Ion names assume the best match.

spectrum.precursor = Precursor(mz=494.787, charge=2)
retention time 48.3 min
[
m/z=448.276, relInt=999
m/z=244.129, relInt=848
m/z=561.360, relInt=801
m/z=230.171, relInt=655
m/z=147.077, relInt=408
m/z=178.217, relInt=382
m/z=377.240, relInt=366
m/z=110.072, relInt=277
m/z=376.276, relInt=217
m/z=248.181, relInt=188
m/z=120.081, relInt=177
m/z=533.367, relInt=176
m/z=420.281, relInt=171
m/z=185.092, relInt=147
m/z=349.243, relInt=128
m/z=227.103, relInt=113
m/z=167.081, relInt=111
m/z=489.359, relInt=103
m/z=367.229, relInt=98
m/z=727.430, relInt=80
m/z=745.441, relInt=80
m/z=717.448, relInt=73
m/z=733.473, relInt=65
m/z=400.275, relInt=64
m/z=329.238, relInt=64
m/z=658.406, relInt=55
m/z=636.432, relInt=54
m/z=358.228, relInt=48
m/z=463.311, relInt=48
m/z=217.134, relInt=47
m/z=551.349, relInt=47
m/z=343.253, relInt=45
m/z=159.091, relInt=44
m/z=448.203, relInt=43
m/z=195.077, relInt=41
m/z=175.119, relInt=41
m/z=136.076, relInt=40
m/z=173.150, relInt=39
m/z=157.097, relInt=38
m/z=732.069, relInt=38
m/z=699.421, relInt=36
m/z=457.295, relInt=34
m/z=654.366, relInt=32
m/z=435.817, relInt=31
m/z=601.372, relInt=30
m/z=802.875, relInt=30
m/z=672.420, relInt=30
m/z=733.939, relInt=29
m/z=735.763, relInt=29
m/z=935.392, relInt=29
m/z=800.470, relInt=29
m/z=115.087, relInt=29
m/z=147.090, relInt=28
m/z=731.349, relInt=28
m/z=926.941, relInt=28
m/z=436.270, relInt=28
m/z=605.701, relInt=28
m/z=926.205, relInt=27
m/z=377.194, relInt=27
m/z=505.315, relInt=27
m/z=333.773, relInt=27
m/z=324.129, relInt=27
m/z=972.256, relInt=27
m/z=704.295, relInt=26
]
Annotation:
m/z 147.08: y1 +Q
m/z 244.13: y2 +P
m/z 377.24: b1 +(+229.16)-F
m/z 448.28: b2 +A
m/z 561.36: b3 +L
m/z 658.41: b4 +P
m/z 745.44: b5 +S
m/z 227.10: y2-17
m/z 727.43: b5-18
m/z 349.24: a1
m/z 420.28: a2
m/z 533.37: a3
m/z 717.45: a5
m/z 157.10: PS-28 internal
m/z 167.08: PS-18 internal
m/z 185.09: PS internal
m/z 120.08: imm F
m/z 230.17: intact tag
Proposed peptide: (+229.16)-FALPSPQ (confidence 95%)
Modified residues: a TMT 6/10/11-plex tag on the N-terminus
Chemical formula: C44[13C]4H74N9[15N]O12
Share of listed intensity explained: 67%
Cleavages seen: 6 of 6
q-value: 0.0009
Species: Mus musculus
Neutral mass: 987.559 Da
Peptide ends: one end was not made by the enzyme

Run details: The biological material was derived from Mus musculus. The study asks what unique and redundant roles obscurin and its homolog Obsl1 play in skeletal muscle, using obscurin knockout, muscle-specific Obsl1 knockout and double knockout mice. Tibialis anterior and soleus muscle proteomes were compared between control and knockout genotypes using isobaric labelling with all genotypes multiplexed in one set per muscle. Conditions of this sample: run type: fraction series; material: soleus muscle. Proteolytic enzyme: trypsin. Run on LTQ Orbitrap Elite, fragmented with HCD.